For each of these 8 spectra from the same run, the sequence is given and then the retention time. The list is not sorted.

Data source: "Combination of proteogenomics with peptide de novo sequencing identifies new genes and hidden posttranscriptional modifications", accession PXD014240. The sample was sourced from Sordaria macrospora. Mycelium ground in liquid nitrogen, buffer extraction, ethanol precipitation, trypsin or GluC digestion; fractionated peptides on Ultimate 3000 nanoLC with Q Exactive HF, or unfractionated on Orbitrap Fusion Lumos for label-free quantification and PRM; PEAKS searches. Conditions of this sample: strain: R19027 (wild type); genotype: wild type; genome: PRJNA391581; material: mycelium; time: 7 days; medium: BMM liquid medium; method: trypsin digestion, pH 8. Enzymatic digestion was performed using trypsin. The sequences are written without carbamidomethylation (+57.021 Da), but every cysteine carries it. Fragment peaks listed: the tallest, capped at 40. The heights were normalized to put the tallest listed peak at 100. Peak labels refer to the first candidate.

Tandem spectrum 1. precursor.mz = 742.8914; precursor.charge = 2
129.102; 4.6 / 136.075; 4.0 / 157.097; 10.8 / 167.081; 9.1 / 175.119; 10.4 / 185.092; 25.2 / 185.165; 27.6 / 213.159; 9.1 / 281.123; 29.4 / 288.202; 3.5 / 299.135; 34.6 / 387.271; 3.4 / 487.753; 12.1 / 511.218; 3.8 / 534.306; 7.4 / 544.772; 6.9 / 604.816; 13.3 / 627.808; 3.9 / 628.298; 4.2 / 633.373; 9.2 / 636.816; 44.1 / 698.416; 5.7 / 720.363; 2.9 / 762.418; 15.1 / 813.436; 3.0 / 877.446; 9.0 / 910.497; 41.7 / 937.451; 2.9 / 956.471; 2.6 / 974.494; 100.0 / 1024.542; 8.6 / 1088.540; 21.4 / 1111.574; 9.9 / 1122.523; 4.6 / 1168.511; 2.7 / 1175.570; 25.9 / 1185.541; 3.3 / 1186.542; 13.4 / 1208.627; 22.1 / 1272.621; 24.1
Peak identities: [(175.12, "y(1) +R"), (288.20, "y(2) +I"), (387.27, "y(3) +V"), (534.31, "y(4) +M(+15.99)"), (633.37, "y(5) +V"), (762.42, "y(6) +E"), (877.45, "y(7) +D"), (974.49, "y(8) +P"), (487.75, "y(8)^2"), (1088.54, "y(9) +N"), (544.77, "y(9)^2"), (1175.57, "y(10) +S"), (1272.62, "y(11) +P"), (636.82, "y(11)^2"), (213.16, "b(2) +LV"), (698.42, "y(6)-CH4SO"), (910.50, "y(8)-CH4SO"), (1024.54, "y(9)-CH4SO"), (1111.57, "y(10)-CH4SO"), (1208.63, "y(11)-CH4SO"), (604.82, "y(11)-CH4SO^2"), (627.81, "y(11)-H2O^2"), (628.30, "y(11)-NH3^2"), (185.17, "a(2)"), (157.10, "PS-CO internal"), (167.08, "PS-H2O internal"), (185.09, "PS internal"), (281.12, "PSN-H2O internal"), (299.14, "PSN internal"), (511.22, "PSNPD internal")]
Proposed sequence: LVPSNPDEVM(+15.99)VIR
Chance of being right: 0.99
Recorded at 46.3 min

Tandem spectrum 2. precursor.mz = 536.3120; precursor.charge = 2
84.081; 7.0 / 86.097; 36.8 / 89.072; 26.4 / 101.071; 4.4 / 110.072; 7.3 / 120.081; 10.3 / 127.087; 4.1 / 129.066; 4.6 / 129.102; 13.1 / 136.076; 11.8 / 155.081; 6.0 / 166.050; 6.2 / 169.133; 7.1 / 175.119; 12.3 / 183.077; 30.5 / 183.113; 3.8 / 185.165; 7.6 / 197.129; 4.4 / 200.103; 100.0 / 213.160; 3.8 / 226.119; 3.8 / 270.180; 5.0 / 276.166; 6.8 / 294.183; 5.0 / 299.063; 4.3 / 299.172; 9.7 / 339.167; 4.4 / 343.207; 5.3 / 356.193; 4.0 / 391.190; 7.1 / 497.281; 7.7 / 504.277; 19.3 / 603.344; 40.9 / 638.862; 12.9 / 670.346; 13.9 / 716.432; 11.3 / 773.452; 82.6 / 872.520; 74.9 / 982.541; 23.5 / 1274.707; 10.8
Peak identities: [(175.12, "y(1) +R"), (391.19, "y(3) +SE"), (504.28, "y(4) +L"), (603.34, "y(5) +V"), (716.43, "y(6) +I"), (773.45, "y(7) +G"), (872.52, "y(8) +V"), (200.10, "b(2) +AQ"), (299.17, "b(3) +V"), (356.19, "b(4) +G"), (183.08, "b(2)-NH3"), (339.17, "b(4)-NH3"), (185.17, "IV-CO internal"), (213.16, "IV internal"), (270.18, "VGI internal"), (86.10, "immonium L/I"), (101.07, "immonium Q")]
Proposed sequence: AQVGIVLSER
Chance of being right: 0.99
Recorded at 37.1 min

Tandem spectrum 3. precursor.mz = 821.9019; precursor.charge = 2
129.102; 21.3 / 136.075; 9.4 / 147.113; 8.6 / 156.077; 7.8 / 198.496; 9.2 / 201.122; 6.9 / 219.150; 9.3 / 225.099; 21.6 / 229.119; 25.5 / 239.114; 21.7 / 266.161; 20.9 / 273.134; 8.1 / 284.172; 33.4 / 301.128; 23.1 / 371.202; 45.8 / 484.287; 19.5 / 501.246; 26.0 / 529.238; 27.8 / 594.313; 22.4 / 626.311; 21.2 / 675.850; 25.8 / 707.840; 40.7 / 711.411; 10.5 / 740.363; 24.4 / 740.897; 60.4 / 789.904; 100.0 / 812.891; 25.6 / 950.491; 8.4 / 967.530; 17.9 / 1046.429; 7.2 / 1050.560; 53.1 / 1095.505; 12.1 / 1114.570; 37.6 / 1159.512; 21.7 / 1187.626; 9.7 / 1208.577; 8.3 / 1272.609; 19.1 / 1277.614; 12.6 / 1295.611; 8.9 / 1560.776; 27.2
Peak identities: [(147.11, "y(1) +K"), (284.17, "y(2) +H"), (371.20, "y(3) +S"), (484.29, "y(4) +L"), (711.41, "y(6) +NL"), (967.53, "y(8) +QQ"), (1114.57, "y(9) +M(+15.99)"), (626.31, "y(10)^2 +H"), (707.84, "y(11)^2 +Y"), (229.12, "b(2) +VE"), (529.24, "b(4) +YH"), (1046.43, "b(8)"), (1159.51, "b(9) +L"), (1272.61, "b(10) +L"), (129.10, "y(1)-H2O"), (266.16, "y(2)-H2O"), (950.49, "y(8)-NH3"), (1050.56, "y(9)-CH4SO"), (1187.63, "y(10)-CH4SO"), (594.31, "y(10)-CH4SO^2"), (675.85, "y(11)-CH4SO^2"), (201.12, "a(2)"), (501.25, "a(4)"), (789.90, "prec-CH4SO^2"), (812.89, "prec-H2O^2"), (225.10, "SH internal"), (273.13, "YH-CO internal"), (301.13, "YH internal"), (136.08, "immonium Y")]
Proposed sequence: VEYHM(+15.99)QQNLLSHK
Chance of being right: 0.99
Recorded at 13.4 min

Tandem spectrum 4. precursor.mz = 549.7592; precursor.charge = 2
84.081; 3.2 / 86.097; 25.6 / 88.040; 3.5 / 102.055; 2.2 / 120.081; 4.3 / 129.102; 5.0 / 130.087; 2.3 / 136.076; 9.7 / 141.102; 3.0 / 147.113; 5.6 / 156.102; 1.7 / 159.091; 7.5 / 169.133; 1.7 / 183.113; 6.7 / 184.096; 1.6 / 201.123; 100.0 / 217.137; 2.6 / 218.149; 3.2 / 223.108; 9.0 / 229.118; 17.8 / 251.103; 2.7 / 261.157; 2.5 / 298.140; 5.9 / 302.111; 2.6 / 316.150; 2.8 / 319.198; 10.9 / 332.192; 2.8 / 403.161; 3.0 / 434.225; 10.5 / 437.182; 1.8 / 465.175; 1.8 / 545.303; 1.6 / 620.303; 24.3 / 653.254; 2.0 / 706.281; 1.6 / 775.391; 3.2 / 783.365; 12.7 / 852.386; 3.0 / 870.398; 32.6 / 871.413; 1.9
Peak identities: [(147.11, "y(1) +K"), (218.15, "y(2) +A"), (319.20, "y(3) +T"), (434.23, "y(4) +D"), (620.30, "y(5) +W"), (783.37, "y(6) +Y"), (870.40, "y(7) +S"), (229.12, "b(2) +DL"), (316.15, "b(3) +S"), (129.10, "y(1)-H2O"), (130.09, "y(1)-NH3"), (852.39, "y(7)-H2O"), (298.14, "b(3)-H2O"), (88.04, "a(1)"), (201.12, "a(2)"), (223.11, "SY-CO internal"), (251.10, "SY internal"), (302.11, "WD internal"), (403.16, "WDT internal"), (437.18, "SYW internal"), (465.18, "YWD internal"), (84.08, "immonium K-NH3"), (86.10, "immonium L/I"), (136.08, "immonium Y"), (159.09, "immonium W")]
Proposed sequence: DLSYWDTAK
Chance of being right: 0.99
Recorded at 47.9 min

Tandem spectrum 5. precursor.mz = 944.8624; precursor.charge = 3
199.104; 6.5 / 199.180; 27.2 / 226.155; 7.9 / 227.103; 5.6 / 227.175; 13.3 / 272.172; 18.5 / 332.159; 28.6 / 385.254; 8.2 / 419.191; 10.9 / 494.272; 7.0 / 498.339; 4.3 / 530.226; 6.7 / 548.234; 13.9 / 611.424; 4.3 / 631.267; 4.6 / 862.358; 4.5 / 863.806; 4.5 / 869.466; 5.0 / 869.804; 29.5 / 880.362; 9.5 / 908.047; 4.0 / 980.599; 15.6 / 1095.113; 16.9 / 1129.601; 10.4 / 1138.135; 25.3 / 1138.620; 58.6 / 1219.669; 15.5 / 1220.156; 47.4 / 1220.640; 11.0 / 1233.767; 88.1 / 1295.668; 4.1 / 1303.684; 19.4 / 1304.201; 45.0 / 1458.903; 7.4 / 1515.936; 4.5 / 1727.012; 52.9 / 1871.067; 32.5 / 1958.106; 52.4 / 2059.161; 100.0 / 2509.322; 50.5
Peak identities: [(272.17, "y(2) +PR"), (385.25, "y(3) +L"), (498.34, "y(4) +L"), (611.42, "y(5) +L"), (1233.77, "y(11)"), (1458.90, "y(13) +PK"), (1515.94, "y(14) +G"), (1727.01, "y(16) +PN"), (1871.07, "y(18) +GS"), (1958.11, "y(19) +S"), (2059.16, "y(20) +T"), (1138.14, "y(22)^2 +SE"), (1219.67, "y(23)^2 +Y"), (2509.32, "y(24) +A"), (1303.68, "y(25)^2 +P"), (869.47, "y(25)^3"), (227.18, "b(2) +LL"), (1129.60, "y(22)-NH3^2"), (199.18, "a(2)"), (226.16, "PK internal"), (332.16, "PAY internal"), (419.19, "PAYS internal"), (494.27, "PNGPK internal"), (548.23, "PAYSE internal")]
Proposed sequence: LLPAYSETSGSPNGPKPGVQQILLLPR
Chance of being right: 0.99
Recorded at 70.6 min

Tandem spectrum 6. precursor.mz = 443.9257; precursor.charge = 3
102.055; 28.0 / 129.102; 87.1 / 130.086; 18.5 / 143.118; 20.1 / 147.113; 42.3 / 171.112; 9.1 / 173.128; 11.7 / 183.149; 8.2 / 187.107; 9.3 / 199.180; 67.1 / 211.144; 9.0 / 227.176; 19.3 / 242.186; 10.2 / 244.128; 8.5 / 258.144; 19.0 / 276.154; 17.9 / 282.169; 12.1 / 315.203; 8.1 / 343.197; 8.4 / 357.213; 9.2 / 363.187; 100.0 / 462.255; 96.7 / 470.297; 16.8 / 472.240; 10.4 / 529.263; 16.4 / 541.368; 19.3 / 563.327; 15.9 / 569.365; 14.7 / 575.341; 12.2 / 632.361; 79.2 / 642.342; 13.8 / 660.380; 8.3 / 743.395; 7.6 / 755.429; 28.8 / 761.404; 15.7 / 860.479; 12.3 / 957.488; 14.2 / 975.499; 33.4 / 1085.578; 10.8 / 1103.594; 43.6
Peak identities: [(147.11, "y(1) +K"), (276.15, "y(2) +E"), (363.19, "y(3) +S"), (462.26, "y(4) +V"), (575.34, "y(5) +L"), (632.36, "y(6) +G"), (761.40, "y(7) +E"), (860.48, "y(8) +V"), (975.50, "y(9) +D"), (1103.59, "y(10) +K"), (227.18, "b(2) +LI"), (470.30, "b(4) +KD"), (569.37, "b(5) +V"), (755.43, "b(7) +EG"), (129.10, "y(1)-H2O"), (130.09, "y(1)-NH3"), (258.14, "y(2)-H2O"), (743.40, "y(7)-H2O"), (957.49, "y(9)-H2O"), (1085.58, "y(10)-H2O"), (199.18, "a(2)"), (541.37, "a(5)"), (143.12, "GL-CO internal"), (171.11, "GL internal"), (187.11, "VS internal"), (242.19, "IK internal"), (244.13, "KD internal"), (343.20, "KDV internal"), (357.21, "IKD internal"), (472.24, "KDVE internal"), (102.06, "immonium E")]
Proposed sequence: LIKDVEGLVSEK
Chance of being right: 0.99
Recorded at 39.4 min

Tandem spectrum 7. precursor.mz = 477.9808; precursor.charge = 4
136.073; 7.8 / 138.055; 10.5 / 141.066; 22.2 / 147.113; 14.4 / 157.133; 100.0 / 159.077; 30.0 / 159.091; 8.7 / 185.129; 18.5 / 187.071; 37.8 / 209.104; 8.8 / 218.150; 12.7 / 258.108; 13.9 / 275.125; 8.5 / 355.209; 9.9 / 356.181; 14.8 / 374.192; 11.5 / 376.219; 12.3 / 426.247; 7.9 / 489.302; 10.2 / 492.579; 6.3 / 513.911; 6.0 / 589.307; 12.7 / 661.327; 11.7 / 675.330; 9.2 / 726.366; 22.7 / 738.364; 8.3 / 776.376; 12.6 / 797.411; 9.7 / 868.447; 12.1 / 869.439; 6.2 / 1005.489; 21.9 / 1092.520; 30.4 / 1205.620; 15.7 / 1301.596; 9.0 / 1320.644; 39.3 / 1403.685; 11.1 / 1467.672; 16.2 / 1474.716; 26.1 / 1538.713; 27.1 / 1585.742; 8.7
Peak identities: [(147.11, "y(1) +K"), (218.15, "y(2) +A"), (355.21, "y(3) +H"), (426.25, "y(4) +A"), (589.31, "y(5) +Y"), (726.37, "y(6) +H"), (797.41, "y(7) +A"), (868.45, "y(8) +A"), (1005.49, "y(9) +H"), (1092.52, "y(10) +S"), (1205.62, "y(11) +L"), (1320.64, "y(12) +D"), (1467.67, "y(13) +M(+15.99)"), (1538.71, "y(14) +A"), (185.13, "b(2) +AL"), (1403.69, "y(13)-CH4SO"), (1474.72, "y(14)-CH4SO"), (157.13, "a(2)"), (159.08, "GE-CO internal"), (187.07, "GE internal"), (209.10, "HA internal"), (258.11, "GEA internal"), (136.07, "immonium Y")]
Proposed sequence: ALGEAM(+15.99)DLSHAAHYAHAK
Chance of being right: 0.99
Recorded at 19.4 min

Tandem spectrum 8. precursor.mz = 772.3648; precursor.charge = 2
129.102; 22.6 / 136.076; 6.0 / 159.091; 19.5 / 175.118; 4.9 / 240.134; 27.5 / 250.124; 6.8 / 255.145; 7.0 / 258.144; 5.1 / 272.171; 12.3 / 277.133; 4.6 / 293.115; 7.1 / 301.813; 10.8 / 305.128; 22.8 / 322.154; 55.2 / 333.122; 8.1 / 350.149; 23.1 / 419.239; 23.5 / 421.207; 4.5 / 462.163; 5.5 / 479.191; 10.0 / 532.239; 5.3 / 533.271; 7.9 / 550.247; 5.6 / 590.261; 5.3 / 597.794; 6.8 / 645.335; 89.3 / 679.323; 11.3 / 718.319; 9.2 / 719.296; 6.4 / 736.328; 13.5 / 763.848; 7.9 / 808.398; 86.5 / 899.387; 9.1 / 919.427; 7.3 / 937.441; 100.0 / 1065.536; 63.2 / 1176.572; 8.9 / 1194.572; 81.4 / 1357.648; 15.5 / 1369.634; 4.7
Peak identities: [(175.12, "y(1) +R"), (272.17, "y(2) +P"), (419.24, "y(3) +F"), (645.34, "y(5) +PE"), (808.40, "y(6) +Y"), (937.44, "y(7) +E"), (1065.54, "y(8) +K"), (533.27, "y(8)^2"), (1194.57, "y(9) +E"), (597.79, "y(9)^2"), (1357.65, "y(10) +Y"), (679.32, "y(10)^2"), (350.15, "b(2) +WY"), (479.19, "b(3) +E"), (736.33, "b(5) +KE"), (899.39, "b(6) +Y"), (255.15, "y(2)-NH3"), (919.43, "y(7)-H2O"), (1176.57, "y(9)-H2O"), (590.26, "b(4)-NH3"), (718.32, "b(5)-H2O"), (719.30, "b(5)-NH3"), (322.15, "a(2)"), (763.85, "prec-NH3^2"), (240.13, "EK-H2O internal"), (258.14, "EK internal"), (293.12, "YE internal"), (421.21, "YEK internal"), (550.25, "YEKE internal"), (136.08, "immonium Y"), (159.09, "immonium W")]
Proposed sequence: WYEKEYPEFPR
Chance of being right: 0.99
Recorded at 41.4 min